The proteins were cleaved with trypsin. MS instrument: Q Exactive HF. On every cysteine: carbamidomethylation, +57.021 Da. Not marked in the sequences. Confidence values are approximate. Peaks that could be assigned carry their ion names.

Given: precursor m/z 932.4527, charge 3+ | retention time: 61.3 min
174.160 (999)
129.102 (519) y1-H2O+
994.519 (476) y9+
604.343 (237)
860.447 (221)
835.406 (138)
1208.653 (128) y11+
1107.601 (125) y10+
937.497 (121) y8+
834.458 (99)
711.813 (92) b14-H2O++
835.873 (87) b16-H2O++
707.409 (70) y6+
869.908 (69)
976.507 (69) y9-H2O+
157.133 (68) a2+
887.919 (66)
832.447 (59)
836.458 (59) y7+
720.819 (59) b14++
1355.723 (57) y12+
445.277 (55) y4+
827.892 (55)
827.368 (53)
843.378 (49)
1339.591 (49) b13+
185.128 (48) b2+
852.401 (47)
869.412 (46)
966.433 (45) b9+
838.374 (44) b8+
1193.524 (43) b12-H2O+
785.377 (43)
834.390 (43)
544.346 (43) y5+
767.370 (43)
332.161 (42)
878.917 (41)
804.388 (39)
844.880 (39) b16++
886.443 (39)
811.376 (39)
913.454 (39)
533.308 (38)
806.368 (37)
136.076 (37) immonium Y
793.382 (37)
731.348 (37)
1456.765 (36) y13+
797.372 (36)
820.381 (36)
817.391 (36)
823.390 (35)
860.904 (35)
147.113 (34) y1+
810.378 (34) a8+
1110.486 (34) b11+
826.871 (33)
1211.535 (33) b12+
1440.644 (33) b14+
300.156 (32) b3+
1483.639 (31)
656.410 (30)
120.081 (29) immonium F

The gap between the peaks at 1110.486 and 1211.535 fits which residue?
Here the gap is 101.049, a match for threonine (T) with its residue mass of 101.048.

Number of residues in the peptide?
Residues: 26.

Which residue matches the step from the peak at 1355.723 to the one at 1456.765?
The gap amounts to 101.042; the matching residue is threonine (T) at residue mass 101.048.

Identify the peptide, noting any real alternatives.
ALDDASQHQGSTQTFTLGTEYVNALK [confident, 99%]

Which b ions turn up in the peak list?
b2, b3, b8, b9, b11, b12, b13, b14 and b16.